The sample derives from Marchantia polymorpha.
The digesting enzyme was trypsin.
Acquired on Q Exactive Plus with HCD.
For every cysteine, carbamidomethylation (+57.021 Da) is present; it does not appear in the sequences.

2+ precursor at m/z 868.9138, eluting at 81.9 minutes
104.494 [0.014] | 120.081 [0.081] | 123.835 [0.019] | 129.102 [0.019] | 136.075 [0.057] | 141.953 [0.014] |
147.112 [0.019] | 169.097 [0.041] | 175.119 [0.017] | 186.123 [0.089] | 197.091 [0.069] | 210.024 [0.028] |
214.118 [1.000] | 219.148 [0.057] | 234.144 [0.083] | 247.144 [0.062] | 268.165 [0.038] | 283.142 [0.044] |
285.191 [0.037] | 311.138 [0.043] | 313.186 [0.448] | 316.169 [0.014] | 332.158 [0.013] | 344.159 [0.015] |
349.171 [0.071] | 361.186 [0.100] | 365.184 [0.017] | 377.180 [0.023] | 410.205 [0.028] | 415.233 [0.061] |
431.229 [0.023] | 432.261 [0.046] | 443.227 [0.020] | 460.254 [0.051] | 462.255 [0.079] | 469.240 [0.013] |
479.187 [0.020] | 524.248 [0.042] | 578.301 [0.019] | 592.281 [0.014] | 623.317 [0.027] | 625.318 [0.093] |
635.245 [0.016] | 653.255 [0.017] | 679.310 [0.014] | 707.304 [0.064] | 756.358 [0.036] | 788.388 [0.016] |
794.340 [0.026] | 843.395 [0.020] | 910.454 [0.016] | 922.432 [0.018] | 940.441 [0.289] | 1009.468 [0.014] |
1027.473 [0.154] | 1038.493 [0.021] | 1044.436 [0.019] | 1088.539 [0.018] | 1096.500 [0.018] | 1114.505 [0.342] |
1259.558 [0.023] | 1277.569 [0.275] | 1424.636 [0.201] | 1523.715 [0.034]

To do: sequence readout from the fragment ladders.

Converting the precursor at m/z 868.9138 (2+) to neutral mass gives 1735.813 Da.

y-ion series, C-terminus onward, starting at 19.018 (water plus a proton):
y1 147.112: +128.094 = K
y2 234.144: +87.032 = S
y3 349.171: +115.027 = D
y4 462.255: +113.084 = L/I
y5 625.318: +163.063 = Y
y6 756.358: +131.040 = M
y7 843.395: +87.037 = S
y8 940.441: +97.046 = P
y9 1027.473: +87.032 = S
y10 1114.505: +87.032 = S
y11 1277.569: +163.064 = Y
y12 1424.636: +147.067 = F
y13 1523.715: +99.079 = V
Last y ion to MH+: 213.11 = a gap that may be G + R, or N + V (this step gives no order)

Take a proton (1.007) as the start and read the b series from the N-terminus:
b2 214.118: +213.111 = a gap that may be G + R, or N + V (this step gives no order)
b3 313.186: +99.068 = V
b4 460.254: +147.068 = F
b5 623.317: +163.063 = Y

Combined: <213.111>VFYSSPSMYLDSK. These steps give only the mass of each gap. I and L are not distinguished.

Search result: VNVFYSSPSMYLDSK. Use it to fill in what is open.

Gap 213.111 -> VN (213.111)
Total: 1735.813 Da calculated, 1735.813 Da from the precursor.

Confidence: almost certain, 99%
Fragment matches: [(214.118, "b2"), (313.186, "b3"), (1114.505, "y10"), (940.441, "y8"), (1277.569, "y11"), (1424.636, "y12"), (1027.473, "y9"), (361.186, "int(NVF)"), (625.318, "y5"), (186.123, "a2"), (234.144, "y2"), (120.081, "immonium F"), (462.255, "y4"), (349.171, "y3"), (197.091, "b2-NH3"), (707.304, "int(PSMYLD)"), (247.144, "int(VF)"), (219.148, "int(VF-CO)"), (136.075, "immonium Y"), (460.254, "b4"), (432.261, "a4"), (283.142, "int(FY-CO)"), (311.138, "int(FY)"), (524.248, "int(NVFY)"), (285.191, "a3"), (756.358, "y6"), (1523.715, "y13"), (410.205, "int(VFY)"), (623.317, "b5"), (1259.558, "y11-H2O"), (843.395, "y7"), (443.227, "b4-NH3"), (129.102, "y1-H2O"), (147.112, "y1"), (1096.500, "y10-H2O"), (922.432, "y8-H2O"), (592.281, "int(PSMYL)"), (1009.468, "y9-H2O")]